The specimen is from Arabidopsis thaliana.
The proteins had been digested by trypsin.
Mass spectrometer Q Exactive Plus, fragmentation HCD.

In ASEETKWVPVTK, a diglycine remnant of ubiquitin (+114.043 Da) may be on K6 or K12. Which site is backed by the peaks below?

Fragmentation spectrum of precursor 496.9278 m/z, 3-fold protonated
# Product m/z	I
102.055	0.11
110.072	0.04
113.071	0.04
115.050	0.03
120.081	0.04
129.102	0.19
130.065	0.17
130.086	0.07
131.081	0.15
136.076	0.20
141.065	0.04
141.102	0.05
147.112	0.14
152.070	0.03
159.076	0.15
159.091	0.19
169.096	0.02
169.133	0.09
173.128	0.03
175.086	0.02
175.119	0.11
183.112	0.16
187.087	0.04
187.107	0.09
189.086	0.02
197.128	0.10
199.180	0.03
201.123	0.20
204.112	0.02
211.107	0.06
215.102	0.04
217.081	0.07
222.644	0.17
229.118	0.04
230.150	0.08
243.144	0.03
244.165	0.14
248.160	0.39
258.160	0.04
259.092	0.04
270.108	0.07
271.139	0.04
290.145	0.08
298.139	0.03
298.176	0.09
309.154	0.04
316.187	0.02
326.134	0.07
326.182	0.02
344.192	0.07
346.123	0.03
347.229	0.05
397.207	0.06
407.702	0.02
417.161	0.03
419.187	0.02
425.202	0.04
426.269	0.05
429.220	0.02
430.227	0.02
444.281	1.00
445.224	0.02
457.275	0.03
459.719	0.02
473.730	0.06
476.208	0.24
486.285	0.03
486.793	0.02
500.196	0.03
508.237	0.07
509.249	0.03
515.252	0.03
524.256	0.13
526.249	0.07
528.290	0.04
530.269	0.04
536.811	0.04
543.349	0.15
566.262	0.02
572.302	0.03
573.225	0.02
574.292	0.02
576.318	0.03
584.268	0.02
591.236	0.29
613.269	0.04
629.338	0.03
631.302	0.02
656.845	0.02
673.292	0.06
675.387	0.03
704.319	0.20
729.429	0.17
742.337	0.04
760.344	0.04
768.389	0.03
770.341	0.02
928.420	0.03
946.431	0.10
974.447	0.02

y4(2+) at 222.644, y2 at 248.160 and y4 at 444.281 will fit K6 but will not fit K12. Localized to K6: ASEETK(+114.04)WVPVTK.

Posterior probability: 0.99
Ions assigned: {"102.06": "Imm-E", "129.10": "y1-H2O", "130.09": "y1-NH3", "131.08": "a2", "141.07": "b2-H2O", "147.11": "y1", "159.08": "b2", "159.09": "Imm-W", "169.13": "VP-CO internal", "173.13": "VT-CO internal", "183.11": "VT-H2O internal", "189.09": "SE-CO internal", "197.13": "VP internal", "201.12": "VT internal", "217.08": "SE internal", "222.64": "y4(2+)", "230.15": "y2-H2O", "248.16": "y2", "259.09": "EE internal", "270.11": "b3-H2O", "298.18": "PVT internal", "326.18": "TK(+114.04)-H2O internal", "344.19": "TK(+114.04) internal", "346.12": "SEE internal", "347.23": "y3", "417.16": "b4", "426.27": "y4-H2O", "444.28": "y4", "486.29": "y7(2+)", "500.20": "b5-H2O", "528.29": "K(+114.04)WV internal", "530.27": "TK(+114.04)W internal", "536.81": "y8(2+)", "543.35": "y5", "629.34": "TK(+114.04)WV internal", "656.85": "y10-H2O(2+)", "729.43": "y6", "742.34": "b6-H2O", "760.34": "b6", "928.42": "b7-H2O", "946.43": "b7"}